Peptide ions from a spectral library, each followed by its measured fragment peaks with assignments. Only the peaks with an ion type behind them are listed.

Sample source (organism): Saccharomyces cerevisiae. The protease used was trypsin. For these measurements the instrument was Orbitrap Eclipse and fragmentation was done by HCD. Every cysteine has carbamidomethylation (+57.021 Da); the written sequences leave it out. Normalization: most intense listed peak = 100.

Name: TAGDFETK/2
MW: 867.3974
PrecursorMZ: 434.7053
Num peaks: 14
173.091 34 b2
230.149 9 y2-H2O
248.160 53 y2
277.117 10 int(FE)
320.122 9 int(GDF)
359.190 7 y3-H2O
377.204 5 y3
449.166 8 int(GDFE)
524.271 32 y4
603.244 5 b6-H2O
639.296 13 y5
678.310 7 y6-H2O
696.318 100 y6
767.355 38 y7
Match confidence: 99%

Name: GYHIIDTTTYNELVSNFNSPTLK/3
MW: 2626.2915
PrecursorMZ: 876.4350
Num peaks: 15
358.153 19 b3
379.160 52 int(TYN)
458.297 54 y4
471.235 19 b4
545.327 27 y5
584.322 25 b5
699.344 20 b6
704.820 27 b12++
705.320 38 b12++ 13C
806.433 28 y7
920.483 41 y8
984.468 25 b9-H2O
990.473 31 y9-NH3
1007.509 100 y9
1106.583 53 y10
Match confidence: 99%

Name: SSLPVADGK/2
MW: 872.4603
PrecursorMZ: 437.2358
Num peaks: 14
169.133 9 int(PV-CO)
175.070 10 b2
186.124 4 y2-H2O
197.128 7 int(PV)
204.133 21 y2
270.144 17 b3-H2O
293.662 28 y6++
319.161 8 y3
383.192 20 int(PVAD)
390.197 28 y4
489.264 11 y5
568.304 7 y6-H2O
586.319 100 y6
699.406 8 y7
Match confidence: 99%

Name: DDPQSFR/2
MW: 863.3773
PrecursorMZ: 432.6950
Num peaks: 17
158.093 2 y1-NH3
175.118 10 y1
198.123 6 int(PQ-CO)
203.066 17 a2
226.118 13 int(PQ)
231.061 10 b2
308.663 4 y5-H2O++
309.155 24 y5-NH3++
313.150 3 int(PQS)
317.668 100 y5++
322.187 5 y2
409.218 51 y3
519.268 6 y4-H2O
520.251 18 y4-NH3
537.277 58 y4
617.309 5 y5-NH3
634.329 84 y5
Match confidence: 99%